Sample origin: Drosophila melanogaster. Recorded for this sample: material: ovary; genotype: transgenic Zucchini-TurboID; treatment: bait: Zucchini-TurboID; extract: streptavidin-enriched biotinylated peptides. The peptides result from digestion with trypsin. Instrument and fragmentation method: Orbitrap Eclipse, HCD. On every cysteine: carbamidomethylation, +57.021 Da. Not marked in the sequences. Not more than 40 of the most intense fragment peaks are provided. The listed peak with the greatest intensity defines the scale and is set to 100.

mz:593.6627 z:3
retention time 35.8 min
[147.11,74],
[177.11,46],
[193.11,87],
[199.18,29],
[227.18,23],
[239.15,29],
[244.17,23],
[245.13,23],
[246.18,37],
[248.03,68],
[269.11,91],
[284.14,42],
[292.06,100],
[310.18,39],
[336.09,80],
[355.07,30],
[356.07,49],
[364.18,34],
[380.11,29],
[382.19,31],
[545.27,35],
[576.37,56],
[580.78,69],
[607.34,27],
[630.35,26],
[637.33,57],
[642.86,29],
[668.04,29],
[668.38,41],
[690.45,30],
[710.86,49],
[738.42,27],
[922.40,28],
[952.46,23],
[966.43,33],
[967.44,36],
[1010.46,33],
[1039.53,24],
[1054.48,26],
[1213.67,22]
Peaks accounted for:
147.11	y1
246.18	y2
690.45	y6
1213.67	y12
607.34	y12^2+
642.86	y13^2+
269.11	b2
382.19	b3
952.46	b10
545.27	b11^2+
580.78	b12^2+
637.33	b13^2+
710.86	b14^2+
364.18	b3-H2O
Plausible peptides:
1. HMLLASGGGQHAIFLVK | 99%
Modifications: none; Elemental formula: C81H131N23O20S; Monoisotopic mass: 1777.9661 Da; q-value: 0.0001; Protein match: Regulator of chromosome condensation (Rcc1, P25171); Residues: 400-416; Protein's organism: Drosophila melanogaster; Observed mass: 1777.966 Da; Order not fixed by the main ion series: H1-M2, S6-Q10